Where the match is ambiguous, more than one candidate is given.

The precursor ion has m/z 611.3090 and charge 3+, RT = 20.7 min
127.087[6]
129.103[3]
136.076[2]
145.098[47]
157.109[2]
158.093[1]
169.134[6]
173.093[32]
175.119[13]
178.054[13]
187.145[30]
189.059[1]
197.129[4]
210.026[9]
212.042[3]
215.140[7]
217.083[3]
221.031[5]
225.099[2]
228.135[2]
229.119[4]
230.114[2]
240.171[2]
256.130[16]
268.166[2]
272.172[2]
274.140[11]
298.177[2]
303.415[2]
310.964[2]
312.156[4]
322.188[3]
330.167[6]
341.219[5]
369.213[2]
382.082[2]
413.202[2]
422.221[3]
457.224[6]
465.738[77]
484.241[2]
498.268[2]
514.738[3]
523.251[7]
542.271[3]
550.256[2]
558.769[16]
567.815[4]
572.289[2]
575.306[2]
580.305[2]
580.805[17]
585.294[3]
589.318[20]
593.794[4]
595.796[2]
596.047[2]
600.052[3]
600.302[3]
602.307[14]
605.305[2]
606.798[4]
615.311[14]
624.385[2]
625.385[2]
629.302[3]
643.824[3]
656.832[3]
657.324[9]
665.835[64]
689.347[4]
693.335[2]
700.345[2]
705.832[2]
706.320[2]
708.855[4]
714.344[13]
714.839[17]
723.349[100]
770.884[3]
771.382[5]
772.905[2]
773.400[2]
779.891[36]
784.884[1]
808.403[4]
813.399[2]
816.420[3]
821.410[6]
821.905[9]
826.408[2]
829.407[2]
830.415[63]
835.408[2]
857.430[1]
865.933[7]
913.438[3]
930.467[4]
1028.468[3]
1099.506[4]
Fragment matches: y1 +R at 175.119, y2 +F at 322.188, y6++ at 422.221, y7 +S at 930.467, y7++ at 465.738, y8++ +D at 523.251, y9++ +A at 558.769, y10++ +L at 615.311, y11++ +T at 665.835, y12++ +D at 723.349, y13++ +I at 779.891, y14++ +T at 830.415, y15++ +A at 865.933, b2 +TA at 173.093, b3 +T at 274.140, b15++ at 829.407, y1-H2O at 157.109, y1-NH3 at 158.093, y4-NH3 at 575.306, y5-NH3 at 689.347, y6-NH3 at 826.408, y7-NH3 at 913.438, y7-NH3++ at 457.224, y8-NH3 at 1028.468, y8-NH3++ at 514.738, y9-NH3 at 1099.506, y9-NH3++ at 550.256, y10-NH3++ at 606.798, y11-H2O++ at 656.832, y11-NH3++ at 657.324, y12-H2O++ at 714.344, y12-NH3++ at 714.839, y13-H2O++ at 770.884, y13-NH3++ at 771.382, y14-H2O++ at 821.410, y14-NH3++ at 821.905, b3-H2O at 256.130, b4-H2O at 369.213, b5-H2O at 484.241, b6-H2O at 585.294, a2 at 145.098, p-H2O+++ at 605.305, int. TI-CO at 187.145, int. TI-H2O at 197.129, int. TI at 215.140, int. DT at 217.083, int. SH at 225.099, int. ID at 229.119, int. TID-H2O at 312.156, int. TID at 330.167
Possible sequences:
* TATIDTLADSHNNRFR, very strong
Modified residues: none
Formula: C76H122N26O27
Theoretical neutral mass: 1830.8973 Da
Share of listed intensity explained: 78%
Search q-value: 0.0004
Protein match: Uncharacterized protein (NITINOP_0400, A0A0S4KPZ9)

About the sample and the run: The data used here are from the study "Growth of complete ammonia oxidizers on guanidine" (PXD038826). Source organism: Candidatus Nitrospira inopinata. Protease used: trypsin. Instrument = Q Exactive HF; fragmentation = HCD.